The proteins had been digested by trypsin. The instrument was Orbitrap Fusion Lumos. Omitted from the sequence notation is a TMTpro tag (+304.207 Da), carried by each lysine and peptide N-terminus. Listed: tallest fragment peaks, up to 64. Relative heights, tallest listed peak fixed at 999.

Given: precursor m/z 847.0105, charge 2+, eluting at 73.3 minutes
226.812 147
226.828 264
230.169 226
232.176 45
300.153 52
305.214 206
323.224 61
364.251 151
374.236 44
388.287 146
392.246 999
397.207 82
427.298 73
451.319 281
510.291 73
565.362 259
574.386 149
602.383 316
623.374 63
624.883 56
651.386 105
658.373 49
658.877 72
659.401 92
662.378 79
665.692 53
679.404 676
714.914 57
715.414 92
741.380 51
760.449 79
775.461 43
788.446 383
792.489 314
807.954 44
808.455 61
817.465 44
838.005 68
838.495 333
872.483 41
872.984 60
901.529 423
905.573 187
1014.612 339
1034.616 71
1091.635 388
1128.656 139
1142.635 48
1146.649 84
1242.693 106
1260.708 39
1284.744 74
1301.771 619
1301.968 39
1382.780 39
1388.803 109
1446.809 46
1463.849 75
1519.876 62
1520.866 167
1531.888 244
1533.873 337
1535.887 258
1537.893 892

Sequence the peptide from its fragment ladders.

The precursor at m/z 847.0105, charge 2+, has a neutral mass of 1692.006 Da.

y series, read from the C-terminus, beginning at water plus a proton (19.018):
y1 451.319: +432.301 = K(+304.21)
y2 565.362: +114.043 = N
y3 679.404: +114.042 = N
y4 792.489: +113.085 = L/I
y5 905.573: +113.084 = L/I
y6 1034.616: +129.043 = E
y7 1091.635: +57.019 = G
y9 1301.771: +210.136 = a gap that could be L/I + P
Remaining mass between the last y ion and MH+: 391.24 = S with the terminal +304.21

b-ion series, N-terminus onward, starting at 1.007 (a proton):
b1 392.246: +391.239 = S with the terminal +304.21
b3 602.383: +210.137 = a gap that could be L/I + P
b4 659.401: +57.018 = G
b5 788.446: +129.045 = E
b6 901.529: +113.083 = L/I
b7 1014.612: +113.083 = L/I
b8 1128.656: +114.044 = N
b9 1242.693: +114.037 = N
Between the last b ion and the whole peptide (MH+ - H2O): 432.31 = K(+304.21)

What the steps support is S{210.137}GELLNNK; they leave the rest open. L stands for leucine or isoleucine, which have the same mass.

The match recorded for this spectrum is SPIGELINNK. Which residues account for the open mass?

PI weighs 210.137, for the gap of 210.137.
The peptide's calculated mass is 1692.007 Da.

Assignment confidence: 0.99
What each peak is:
451.319	y1
565.362	y2
679.404	y3
792.489	y4
905.573	y5
1034.616	y6
1091.635	y7
1301.771	y9
651.386	y9++
392.246	b1
602.383	b3
659.401	b4
788.446	b5
901.529	b6
1014.612	b7
1128.656	b8
1242.693	b9
662.378	y3-NH3
775.461	y4-NH3
1284.744	y9-NH3
364.251	a1
574.386	a3
760.449	a5
838.005	parent-H2O++
838.495	parent-NH3++
300.153	internal IGE
397.207	internal PIGE
510.291	internal PIGEL
623.374	internal PIGELI
305.214	whole tag